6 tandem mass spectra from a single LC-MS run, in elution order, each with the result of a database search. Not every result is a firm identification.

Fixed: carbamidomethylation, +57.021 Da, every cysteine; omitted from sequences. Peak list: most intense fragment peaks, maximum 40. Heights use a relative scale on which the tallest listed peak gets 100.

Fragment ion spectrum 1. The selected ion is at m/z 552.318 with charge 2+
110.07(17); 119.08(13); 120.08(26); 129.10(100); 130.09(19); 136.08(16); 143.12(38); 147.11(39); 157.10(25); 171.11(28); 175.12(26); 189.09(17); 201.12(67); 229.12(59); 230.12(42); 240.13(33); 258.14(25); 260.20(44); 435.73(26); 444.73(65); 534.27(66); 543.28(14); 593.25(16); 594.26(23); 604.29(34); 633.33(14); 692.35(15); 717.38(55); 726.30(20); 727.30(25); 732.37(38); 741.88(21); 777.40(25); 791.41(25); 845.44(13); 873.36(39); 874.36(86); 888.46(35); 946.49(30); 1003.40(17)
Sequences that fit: not identified

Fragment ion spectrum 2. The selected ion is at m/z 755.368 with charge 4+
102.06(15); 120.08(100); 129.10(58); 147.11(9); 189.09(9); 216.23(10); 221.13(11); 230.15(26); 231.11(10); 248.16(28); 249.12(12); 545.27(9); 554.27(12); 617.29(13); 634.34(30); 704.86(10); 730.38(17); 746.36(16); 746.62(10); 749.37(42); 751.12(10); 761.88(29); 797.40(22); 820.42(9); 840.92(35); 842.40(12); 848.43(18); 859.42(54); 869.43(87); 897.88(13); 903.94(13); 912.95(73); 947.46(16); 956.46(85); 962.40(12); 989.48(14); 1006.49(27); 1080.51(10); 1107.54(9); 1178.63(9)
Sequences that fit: no peptide assigned

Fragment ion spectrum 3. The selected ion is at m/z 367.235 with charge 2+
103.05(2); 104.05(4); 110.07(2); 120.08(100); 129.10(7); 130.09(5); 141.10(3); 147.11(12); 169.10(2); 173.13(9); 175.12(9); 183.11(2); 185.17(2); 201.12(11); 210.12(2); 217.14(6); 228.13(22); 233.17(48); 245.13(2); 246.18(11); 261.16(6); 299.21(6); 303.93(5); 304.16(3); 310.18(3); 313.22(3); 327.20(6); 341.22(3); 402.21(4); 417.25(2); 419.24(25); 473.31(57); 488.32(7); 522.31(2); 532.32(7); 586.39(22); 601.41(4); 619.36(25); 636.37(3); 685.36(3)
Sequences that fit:
- FLGGLVK 0.50
Labelled peaks: 147.11 y1+; 246.18 y2+; 473.31 y5+; 586.39 y6+; 261.16 b2+; 129.10 y1-H2O+; 130.09 y1-NH3+; 233.17 a2+; 228.13 LGG internal; 327.20 GGLV internal; 341.22 LGGL internal; 120.08 immonium F

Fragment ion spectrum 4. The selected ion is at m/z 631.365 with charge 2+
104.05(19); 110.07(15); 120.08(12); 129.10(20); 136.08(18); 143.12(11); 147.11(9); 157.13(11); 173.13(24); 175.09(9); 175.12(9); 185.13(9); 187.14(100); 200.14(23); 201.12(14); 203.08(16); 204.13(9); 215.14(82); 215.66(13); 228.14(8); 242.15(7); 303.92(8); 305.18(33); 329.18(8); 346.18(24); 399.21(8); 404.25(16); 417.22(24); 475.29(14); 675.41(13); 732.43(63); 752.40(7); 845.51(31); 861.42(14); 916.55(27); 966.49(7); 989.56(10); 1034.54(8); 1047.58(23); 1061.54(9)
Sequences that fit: no confident match

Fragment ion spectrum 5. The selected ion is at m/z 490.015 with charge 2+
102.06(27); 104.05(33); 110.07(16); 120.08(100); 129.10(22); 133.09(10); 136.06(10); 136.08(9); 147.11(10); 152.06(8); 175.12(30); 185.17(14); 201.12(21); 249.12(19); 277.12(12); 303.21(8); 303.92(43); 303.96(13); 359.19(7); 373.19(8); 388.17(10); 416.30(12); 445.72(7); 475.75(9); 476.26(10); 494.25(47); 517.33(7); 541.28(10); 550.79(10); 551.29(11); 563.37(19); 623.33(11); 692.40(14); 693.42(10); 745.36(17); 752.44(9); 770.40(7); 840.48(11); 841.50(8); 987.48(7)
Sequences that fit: unknown

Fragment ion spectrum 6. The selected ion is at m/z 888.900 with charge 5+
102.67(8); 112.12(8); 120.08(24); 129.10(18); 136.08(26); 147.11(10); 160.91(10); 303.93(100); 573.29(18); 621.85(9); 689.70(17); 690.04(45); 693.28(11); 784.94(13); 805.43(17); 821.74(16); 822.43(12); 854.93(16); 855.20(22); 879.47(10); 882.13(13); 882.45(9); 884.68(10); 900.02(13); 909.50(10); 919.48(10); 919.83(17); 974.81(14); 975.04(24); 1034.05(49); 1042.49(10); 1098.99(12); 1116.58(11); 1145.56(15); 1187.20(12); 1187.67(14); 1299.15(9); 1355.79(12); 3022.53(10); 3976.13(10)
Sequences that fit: not identified

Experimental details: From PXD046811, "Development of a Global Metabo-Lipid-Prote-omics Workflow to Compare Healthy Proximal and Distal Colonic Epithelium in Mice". Species: Mus musculus. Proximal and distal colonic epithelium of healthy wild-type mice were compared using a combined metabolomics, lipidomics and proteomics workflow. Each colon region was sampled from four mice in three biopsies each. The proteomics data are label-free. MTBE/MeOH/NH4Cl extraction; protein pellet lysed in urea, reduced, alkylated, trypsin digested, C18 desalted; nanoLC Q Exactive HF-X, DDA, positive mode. Sample details: genotype: wild type; health: healthy. The digest was prepared with trypsin. Recorded with HCD fragmentation (instrument: Q Exactive HF-X).